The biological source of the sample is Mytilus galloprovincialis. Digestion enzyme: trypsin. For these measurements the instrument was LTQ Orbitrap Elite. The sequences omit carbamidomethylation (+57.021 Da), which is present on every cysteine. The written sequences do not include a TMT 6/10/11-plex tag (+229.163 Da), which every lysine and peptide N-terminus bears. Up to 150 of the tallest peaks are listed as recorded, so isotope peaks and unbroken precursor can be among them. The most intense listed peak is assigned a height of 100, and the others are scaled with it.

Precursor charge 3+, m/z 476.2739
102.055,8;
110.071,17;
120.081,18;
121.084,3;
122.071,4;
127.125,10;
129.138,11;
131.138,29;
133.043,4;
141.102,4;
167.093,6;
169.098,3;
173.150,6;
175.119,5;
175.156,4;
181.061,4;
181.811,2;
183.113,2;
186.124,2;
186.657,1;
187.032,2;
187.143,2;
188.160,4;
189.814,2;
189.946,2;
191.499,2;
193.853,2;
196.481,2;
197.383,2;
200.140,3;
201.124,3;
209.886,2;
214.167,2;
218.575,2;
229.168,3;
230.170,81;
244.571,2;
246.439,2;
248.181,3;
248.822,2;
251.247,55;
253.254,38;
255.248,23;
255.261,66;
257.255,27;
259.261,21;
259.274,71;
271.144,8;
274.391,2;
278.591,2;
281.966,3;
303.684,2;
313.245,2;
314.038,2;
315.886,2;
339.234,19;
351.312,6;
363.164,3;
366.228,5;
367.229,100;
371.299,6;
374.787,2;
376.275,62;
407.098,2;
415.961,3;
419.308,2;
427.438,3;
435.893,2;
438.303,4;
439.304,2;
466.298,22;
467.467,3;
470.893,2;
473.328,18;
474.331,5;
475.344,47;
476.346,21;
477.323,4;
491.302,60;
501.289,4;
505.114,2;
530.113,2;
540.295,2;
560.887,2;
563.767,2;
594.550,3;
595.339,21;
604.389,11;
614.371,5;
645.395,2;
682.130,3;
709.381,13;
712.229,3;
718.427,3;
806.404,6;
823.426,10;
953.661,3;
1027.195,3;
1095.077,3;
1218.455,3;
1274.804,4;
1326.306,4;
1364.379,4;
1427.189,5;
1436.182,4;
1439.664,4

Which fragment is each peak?
b(1)	367.229
intact tag	230.170
y(1)	376.275
y(2)	491.302
reporter	131.138
b(2)	466.298
b(3)	595.339
a(1)	339.234
H immonium	110.071
b(4)	709.381
reporter	129.138
y(3)	604.389
b(5)	823.426
reporter	127.125
E immonium	102.055
b(5)-NH3	806.404
a(2)	438.303
y(4)	718.427
a(2) isotope	439.304

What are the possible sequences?
HVENNLDK
Probability correct: 0.99
Next best: none close

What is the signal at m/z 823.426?
The peak at m/z 823.426 is b(5): the first 5 residues (HVENN), charge 1+.

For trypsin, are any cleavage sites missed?
Zero missed sites.

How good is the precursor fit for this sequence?
The calculated m/z comes out at 476.2733, for an error of +1.2 ppm.